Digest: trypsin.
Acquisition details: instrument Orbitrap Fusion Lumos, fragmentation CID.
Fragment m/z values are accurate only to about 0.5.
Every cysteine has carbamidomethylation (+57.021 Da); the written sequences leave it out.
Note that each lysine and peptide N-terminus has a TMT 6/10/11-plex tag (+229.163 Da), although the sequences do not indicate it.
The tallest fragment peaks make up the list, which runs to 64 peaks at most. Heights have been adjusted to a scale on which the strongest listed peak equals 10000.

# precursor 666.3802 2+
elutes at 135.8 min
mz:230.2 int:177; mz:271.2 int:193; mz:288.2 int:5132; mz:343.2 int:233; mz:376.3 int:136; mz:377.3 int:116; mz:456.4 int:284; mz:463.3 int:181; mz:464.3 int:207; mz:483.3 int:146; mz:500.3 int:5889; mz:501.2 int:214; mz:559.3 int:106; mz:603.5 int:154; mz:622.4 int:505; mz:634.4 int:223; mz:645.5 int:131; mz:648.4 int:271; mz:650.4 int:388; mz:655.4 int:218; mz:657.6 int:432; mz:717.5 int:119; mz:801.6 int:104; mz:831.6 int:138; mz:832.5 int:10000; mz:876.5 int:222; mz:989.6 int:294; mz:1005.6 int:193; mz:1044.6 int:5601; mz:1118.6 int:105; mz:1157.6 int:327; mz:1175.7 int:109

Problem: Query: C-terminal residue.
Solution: Arginine, i.e. R.

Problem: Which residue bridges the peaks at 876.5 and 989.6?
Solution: gap=113.1; residue=leucine or isoleucine (L/I); residue mass=113.1

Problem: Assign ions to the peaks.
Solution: 288.2 [y2 +LR], 500.3 [y4 +PD], 876.5 [y7 +FND], 989.6 [y8 +L], 343.2 [b1 +L], 456.4 [b2 +L], 717.5 [b4 +FN], 832.5 [b5 +D], 1044.6 [b7 +PD], 1157.6 [b8 +L], 657.6 [parent-H2O++], 501.2 [y4 iso1]

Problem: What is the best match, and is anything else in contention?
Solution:
* LLFNDPDLR (confidence 99%)

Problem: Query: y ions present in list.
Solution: y2, y4, y7 and y8.

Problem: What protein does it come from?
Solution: Ribonuclease 3 (DROSHA, Q9NRR4), residues 1067 to 1075.

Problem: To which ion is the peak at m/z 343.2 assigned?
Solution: That peak, m/z 343.2, is b1: the first residue (L), charge 1+.